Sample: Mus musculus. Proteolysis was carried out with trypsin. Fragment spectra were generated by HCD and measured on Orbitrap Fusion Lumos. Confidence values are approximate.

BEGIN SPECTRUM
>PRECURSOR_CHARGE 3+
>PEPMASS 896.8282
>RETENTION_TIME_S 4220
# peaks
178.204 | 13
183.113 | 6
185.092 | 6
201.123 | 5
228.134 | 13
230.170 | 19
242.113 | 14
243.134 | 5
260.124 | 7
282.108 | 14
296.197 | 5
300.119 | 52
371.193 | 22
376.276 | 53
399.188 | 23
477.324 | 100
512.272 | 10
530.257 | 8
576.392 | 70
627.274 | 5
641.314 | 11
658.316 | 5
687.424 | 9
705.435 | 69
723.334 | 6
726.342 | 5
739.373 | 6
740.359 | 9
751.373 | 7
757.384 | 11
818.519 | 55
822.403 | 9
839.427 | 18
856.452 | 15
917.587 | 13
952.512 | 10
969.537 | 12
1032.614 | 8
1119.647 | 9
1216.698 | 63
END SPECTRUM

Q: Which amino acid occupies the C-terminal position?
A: That is lysine (K).

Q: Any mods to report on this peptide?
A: Yes. Mods: a TMT 6/10/11-plex tag on K23.

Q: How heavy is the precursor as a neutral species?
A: Applying (m/z − 1.00728) × 3 yields 2687.463 Da.

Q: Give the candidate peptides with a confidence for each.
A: {"LNSNTQVVLLSATMPSDVLEVTK[TMT6plex]": 0.99}

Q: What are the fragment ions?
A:
ion	m/z
internal LS-H2O	183.113
internal PS	185.092
internal LS	201.123
b2	228.134
whole tag	230.170
internal SAT-H2O	242.113
internal LE	243.134
internal SAT	260.124
internal PSD-H2O	282.108
internal PSD	300.119
y1	376.276
internal PSDV	399.188
y2	477.324
internal PSDVL	512.272
b5	530.257
y3	576.392
internal PSDVLE	641.314
b6	658.316
y4-H2O	687.424
y4	705.435
b7-H2O	739.373
b7-NH3	740.359
b7	757.384
y5	818.519
b8-NH3	839.427
b8	856.452
y6	917.587
b9-NH3	952.512
b9	969.537
y7	1032.614
y8	1119.647
y9	1216.698

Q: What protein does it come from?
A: Eukaryotic initiation factor 4A-I (Eif4a1, P60843), residues 203 to 225.